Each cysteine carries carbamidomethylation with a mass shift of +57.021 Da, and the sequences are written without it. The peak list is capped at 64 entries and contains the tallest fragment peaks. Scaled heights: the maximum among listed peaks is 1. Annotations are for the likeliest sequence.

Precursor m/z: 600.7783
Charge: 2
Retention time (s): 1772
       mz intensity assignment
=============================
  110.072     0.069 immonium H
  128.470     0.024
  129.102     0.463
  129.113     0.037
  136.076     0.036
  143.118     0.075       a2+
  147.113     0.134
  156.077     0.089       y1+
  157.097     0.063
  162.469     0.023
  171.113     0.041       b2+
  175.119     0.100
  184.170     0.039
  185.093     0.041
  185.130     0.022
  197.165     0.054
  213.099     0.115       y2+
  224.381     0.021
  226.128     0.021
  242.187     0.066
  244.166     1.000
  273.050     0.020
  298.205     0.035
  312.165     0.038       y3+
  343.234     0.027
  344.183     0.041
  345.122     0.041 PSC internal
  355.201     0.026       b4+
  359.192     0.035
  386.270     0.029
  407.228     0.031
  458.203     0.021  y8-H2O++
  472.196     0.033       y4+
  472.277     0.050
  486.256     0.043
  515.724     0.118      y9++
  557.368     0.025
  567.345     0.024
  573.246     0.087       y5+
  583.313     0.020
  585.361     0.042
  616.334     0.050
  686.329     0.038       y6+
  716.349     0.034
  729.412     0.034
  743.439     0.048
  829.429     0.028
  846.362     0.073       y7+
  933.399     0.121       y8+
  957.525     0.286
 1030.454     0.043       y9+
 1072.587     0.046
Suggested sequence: VAPSCLTCVGH
Confidence in the match: 99%
Other possibilities: none
Modifications: only the fixed ones; Elemental formula: C49H81N15O16S2; Precursor error: -0.6 ppm; Intensity explained: 25%; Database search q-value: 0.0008; Species: Homo sapiens; Precursor neutral mass: 1199.542 Da

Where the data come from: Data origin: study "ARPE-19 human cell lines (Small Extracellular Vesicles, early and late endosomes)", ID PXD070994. Organism(s): Homo sapiens. The sample: strain: ARPE-19; material: late endosomes; genotype: wild type. Digested with trypsin. These spectra were measured on Q Exactive HF.